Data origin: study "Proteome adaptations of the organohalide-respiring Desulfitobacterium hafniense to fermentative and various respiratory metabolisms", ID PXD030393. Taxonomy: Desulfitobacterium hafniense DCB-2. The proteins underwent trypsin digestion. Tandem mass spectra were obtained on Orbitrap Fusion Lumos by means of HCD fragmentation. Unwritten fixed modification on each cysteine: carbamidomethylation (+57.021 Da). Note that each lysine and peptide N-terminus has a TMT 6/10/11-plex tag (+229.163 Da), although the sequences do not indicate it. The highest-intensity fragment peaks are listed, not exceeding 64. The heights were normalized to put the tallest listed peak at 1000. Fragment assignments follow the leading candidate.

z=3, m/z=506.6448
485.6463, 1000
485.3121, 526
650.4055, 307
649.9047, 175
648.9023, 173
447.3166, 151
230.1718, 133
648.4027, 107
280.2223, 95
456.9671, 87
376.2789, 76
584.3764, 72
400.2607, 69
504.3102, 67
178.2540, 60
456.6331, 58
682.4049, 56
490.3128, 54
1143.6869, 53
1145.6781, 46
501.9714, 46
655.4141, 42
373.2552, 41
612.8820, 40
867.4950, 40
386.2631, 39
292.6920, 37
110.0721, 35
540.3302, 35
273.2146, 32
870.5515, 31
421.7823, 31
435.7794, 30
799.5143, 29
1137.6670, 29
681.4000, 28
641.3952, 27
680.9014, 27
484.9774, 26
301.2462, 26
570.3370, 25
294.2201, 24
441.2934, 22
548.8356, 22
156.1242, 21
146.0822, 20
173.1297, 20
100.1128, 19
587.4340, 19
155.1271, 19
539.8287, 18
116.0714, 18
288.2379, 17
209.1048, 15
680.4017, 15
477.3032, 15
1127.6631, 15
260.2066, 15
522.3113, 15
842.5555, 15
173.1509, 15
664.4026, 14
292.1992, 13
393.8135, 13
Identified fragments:
mz,ion
485.3121,precursor-64^3
447.3166,y2
230.1718,tag ion
376.2789,y1
584.3764,y3
655.4141,y4
867.4950,y6-64
292.6920,y3^2
110.0721,imm H
870.5515,b4-64
799.5143,b3-64
294.2201,b1^2
587.4340,b1
Potential peptides:
1. KM[+15.9949]EAHAK (90%)
Modified residues: oxidation on M2; Formula: C58[13C]12H119N14[15N]3O17S; Matched intensity: 27%; Backbone bonds with an ion: 5 of 6; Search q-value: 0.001; Organism: Desulfitobacterium hafniense; Measured neutral mass: 1516.913 Da